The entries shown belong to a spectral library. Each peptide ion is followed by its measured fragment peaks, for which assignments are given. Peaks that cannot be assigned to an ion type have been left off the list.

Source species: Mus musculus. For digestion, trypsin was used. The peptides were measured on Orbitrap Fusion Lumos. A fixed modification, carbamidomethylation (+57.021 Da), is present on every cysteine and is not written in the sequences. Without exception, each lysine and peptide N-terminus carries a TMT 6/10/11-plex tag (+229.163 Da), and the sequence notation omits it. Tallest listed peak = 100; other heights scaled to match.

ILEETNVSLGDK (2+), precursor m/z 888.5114
Mz 216.098 Int 5 = TN internal
Mz 230.170 Int 100 = intact tag
Mz 243.133 Int 4 = LE internal
Mz 315.259 Int 27 = a1
Mz 343.254 Int 39 = b1
Mz 376.276 Int 50 = y1
Mz 428.343 Int 6 = a2
Mz 456.338 Int 21 = b2
Mz 491.303 Int 7 = y2
Mz 548.324 Int 27 = y3
Mz 557.385 Int 5 = a3
Mz 585.381 Int 26 = b3
Mz 661.408 Int 12 = y4
Mz 686.431 Int 8 = a4
Mz 714.423 Int 22 = b4
Mz 748.440 Int 27 = y5
Mz 787.475 Int 4 = a5
Mz 815.472 Int 11 = b5
Mz 847.509 Int 7 = y6
Mz 879.504 Int 4 = precursor-H2O(2+)
Mz 901.520 Int 5 = a6
Mz 911.504 Int 6 = b6-H2O
Mz 929.513 Int 31 = b6
Mz 961.552 Int 7 = y7
Mz 1000.583 Int 6 = a7
Mz 1028.580 Int 16 = b7
Mz 1062.597 Int 9 = y8
Mz 1097.602 Int 3 = b8-H2O
Mz 1115.614 Int 10 = b8
Mz 1191.639 Int 8 = y9
Mz 1210.685 Int 5 = b9-H2O
Mz 1228.701 Int 4 = b9
Mz 1320.681 Int 8 = y10
Mz 1400.742 Int 8 = b11
Mz 1433.767 Int 15 = y11
Certainty: firm